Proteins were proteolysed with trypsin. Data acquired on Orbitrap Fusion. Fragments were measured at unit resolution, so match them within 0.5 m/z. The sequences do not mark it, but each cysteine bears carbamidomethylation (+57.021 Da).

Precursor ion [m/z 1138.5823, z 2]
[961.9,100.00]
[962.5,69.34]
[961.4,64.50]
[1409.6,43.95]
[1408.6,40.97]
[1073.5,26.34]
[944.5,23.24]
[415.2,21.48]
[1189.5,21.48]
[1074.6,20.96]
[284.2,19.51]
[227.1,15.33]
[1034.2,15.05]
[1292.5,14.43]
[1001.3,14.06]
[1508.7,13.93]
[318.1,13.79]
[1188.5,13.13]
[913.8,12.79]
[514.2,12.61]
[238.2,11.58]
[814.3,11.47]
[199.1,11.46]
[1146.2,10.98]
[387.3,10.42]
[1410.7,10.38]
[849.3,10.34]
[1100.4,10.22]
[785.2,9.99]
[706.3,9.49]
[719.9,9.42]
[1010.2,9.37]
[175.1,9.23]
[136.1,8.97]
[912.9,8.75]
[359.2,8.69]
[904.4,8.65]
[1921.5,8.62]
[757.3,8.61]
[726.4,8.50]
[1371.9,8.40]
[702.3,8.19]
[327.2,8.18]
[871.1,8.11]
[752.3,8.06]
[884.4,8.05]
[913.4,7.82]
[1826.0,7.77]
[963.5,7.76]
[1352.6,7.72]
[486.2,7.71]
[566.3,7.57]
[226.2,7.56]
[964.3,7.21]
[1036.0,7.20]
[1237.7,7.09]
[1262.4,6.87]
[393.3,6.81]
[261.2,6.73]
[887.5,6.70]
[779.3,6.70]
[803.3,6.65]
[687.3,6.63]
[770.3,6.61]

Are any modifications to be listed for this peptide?
None.

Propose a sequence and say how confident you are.
* LIGAPPGYVGYDEGGQLTEAIR (99%)

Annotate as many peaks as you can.
mz,ion
136.1,immonium Y
175.1,y1+
199.1,a2+
227.1,b2+
284.2,b3+
327.2,a4+
359.2,y3+
702.3,y6+
887.5,y8+
912.9,y17++
944.5,y9+
961.9,y18++
1073.5,y10+
1074.6,y10+ isotope
1188.5,y11+
1408.6,y13+
1409.6,y13+ isotope

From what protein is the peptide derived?
Chaperone protein ClpB (clpB, Q118T1), residues 652 to 673.

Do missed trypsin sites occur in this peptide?
There are none.

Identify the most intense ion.
The peak at m/z 961.9 belongs to y18++, i.e. the last 18 residues (PPGYVGYDEGGQLTEAIR), charge 2+.